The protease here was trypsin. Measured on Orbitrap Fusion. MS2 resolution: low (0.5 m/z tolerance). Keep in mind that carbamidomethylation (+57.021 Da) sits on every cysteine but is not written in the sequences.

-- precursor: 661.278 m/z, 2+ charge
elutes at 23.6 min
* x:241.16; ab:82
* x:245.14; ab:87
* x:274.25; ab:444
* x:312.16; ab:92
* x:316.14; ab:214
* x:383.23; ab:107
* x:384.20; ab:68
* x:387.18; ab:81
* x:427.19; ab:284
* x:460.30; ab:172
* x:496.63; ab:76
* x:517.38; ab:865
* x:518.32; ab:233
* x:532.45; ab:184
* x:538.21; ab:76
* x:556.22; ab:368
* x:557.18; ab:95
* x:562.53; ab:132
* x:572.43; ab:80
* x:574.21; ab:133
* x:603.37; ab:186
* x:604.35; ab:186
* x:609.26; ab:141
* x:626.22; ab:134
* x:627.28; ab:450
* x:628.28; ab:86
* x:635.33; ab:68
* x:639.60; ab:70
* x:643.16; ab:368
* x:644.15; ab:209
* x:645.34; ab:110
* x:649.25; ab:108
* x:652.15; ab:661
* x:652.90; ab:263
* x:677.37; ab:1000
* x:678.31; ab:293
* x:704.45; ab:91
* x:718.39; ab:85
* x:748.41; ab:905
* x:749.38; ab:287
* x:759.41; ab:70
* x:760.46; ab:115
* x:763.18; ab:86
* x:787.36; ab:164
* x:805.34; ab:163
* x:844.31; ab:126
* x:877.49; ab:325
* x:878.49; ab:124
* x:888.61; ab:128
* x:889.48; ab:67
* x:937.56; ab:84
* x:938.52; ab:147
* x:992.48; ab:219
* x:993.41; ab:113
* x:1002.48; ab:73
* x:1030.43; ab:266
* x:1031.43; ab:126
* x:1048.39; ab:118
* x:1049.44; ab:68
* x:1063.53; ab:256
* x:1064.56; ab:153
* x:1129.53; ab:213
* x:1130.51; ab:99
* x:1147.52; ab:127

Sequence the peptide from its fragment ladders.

Precursor at m/z 661.278 and 2+, hence neutral mass 1320.541 Da.

y ions in order from the C-terminus, measured from water plus a proton (19.018):
y2 274.25: +255.23 = a gap that may be R + V (this step gives no order)
y3 460.30: +186.05 = W
y4 517.38: +57.08 = G
y5 677.37: +159.99 = C(+57.02)
y6 748.41: +71.04 = A
y7 877.49: +129.08 = E
y8 992.48: +114.99 = D
y9 1063.53: +71.05 = A
Intact peptide (MH+) less the final y ion: 258.02 = possibly E + E

b series, N-terminal end first, starting from the mass of a proton (1.007):
b? 574.21: +573.20 = an unresolved gap
b? 805.34: +231.13 = a gap that may be A + C(+57.02) (this step gives no order)
b? 1048.39: +243.05 = a gap that may be D + K/Q, or E + N, or G + W, or R + S (this step gives no order)
b? 1147.52: +99.13 = V
What is left from the last b ion to MH+ less water: 156.02 = R

Result: [258.02 Da]ADEACGWVR, incomplete where a mass is shown.

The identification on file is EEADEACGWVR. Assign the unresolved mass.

EE weighs 258.085, for the gap of 258.02.
Peptide mass: 1320.540 Da (calculated).

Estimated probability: 0.99
Labelled peaks: y5 = 677.37, y6 = 748.41, y4 = 517.38, prec-H2O 2+ = 652.15, b6-H2O = 627.28, y2 = 274.25, b5-H2O = 556.22, y7 = 877.49, y5 13C = 678.31, y6 13C = 749.38, b4-H2O = 427.19, b9-H2O = 1030.43, y9 = 1063.53, y4 13C = 518.32, y8 = 992.48, b10-H2O = 1129.53, y9 2+ = 532.45, y3 = 460.30, b7-H2O = 787.36, b7 = 805.34, y9 13C = 1064.56, b5 = 574.21, b10 = 1147.52, b8-H2O = 844.31, b9-H2O 13C = 1031.43, y7 13C = 878.49, b9 = 1048.39, y8 13C = 993.41, b10-H2O 13C = 1130.51, b5-H2O 13C = 557.18, b3-H2O = 312.16, b6-H2O 13C = 628.28, b2-H2O = 241.16, y8 2+ = 496.63, b9 13C = 1049.44